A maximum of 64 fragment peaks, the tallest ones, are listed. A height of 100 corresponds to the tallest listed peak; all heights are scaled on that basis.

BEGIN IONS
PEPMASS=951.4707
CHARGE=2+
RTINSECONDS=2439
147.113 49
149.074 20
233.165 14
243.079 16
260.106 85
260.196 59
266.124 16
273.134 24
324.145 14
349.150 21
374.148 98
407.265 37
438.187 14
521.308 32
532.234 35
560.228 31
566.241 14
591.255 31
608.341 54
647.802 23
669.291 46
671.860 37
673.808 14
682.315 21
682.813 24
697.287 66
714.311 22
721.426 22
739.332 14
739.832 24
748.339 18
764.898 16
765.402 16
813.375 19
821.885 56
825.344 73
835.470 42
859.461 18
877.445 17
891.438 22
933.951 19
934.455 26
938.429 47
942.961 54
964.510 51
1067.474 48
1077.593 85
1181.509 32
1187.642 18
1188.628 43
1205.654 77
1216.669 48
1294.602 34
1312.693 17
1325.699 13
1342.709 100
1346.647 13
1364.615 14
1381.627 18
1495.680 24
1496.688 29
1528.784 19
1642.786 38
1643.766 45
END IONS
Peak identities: y11 1342.709 | b3 374.148 | y9 1077.593 | b2 260.106 | y10 1205.654 | b6 825.344 | b5 697.287 | y2 260.196 | b13++ 821.885 | y5 608.341 | precursor-NH3++ 942.961 | y8 964.510 | y1 147.113 | b8 1067.474 | b7 938.429 | a5 669.291 | y10-NH3 1188.628 | y7 835.470 | y3 407.265 | y11++ 671.860 | a4 532.234 | b10 1294.602 | b9 1181.509 | y4 521.308 | b9++ 591.255 | b4 560.228 | b12 iso1 1496.688 | b12 1495.680 | b12-NH3++ 739.832 | b11-NH3++ 682.813 | b10++ 647.802 | y6 721.426 | int. SNF 349.150 | b11-H2O++ 682.315 | y12 1528.784 | b11 1381.627 | y10-H2O 1187.642 | b12++ 748.339 | y14-NH3++ 877.445 | y12++ iso1 765.402 | y12++ 764.898 | int. HQ 266.124 | b2-NH3 243.079 | int. WH 324.145 | b11-NH3 1364.615 | b12-H2O++ 739.332 | int. NWH 438.187 | y11-NH3 1325.699
Peptide matches:
1. MQNWHQLENLSNFIK, 0.99
PTMs: none
Calculated monoisotopic mass: 1900.9254 Da
Bonds covered: 13 of 14
Taxon: Homo sapiens
Neutral mass: 1900.927 Da
Order not shown by the fragments: M1-Q2

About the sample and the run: Species: Homo sapiens. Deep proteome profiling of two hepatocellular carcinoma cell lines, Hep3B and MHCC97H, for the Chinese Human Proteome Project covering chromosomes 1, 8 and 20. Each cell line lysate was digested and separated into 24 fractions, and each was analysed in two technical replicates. Sample details: run type: fraction series; strain: Hep3B; material: cells; health: hepatocellular carcinoma; method: Q Exactive, data-dependent LC-MS/MS; fraction: fraction 16. Acquired with HCD fragmentation.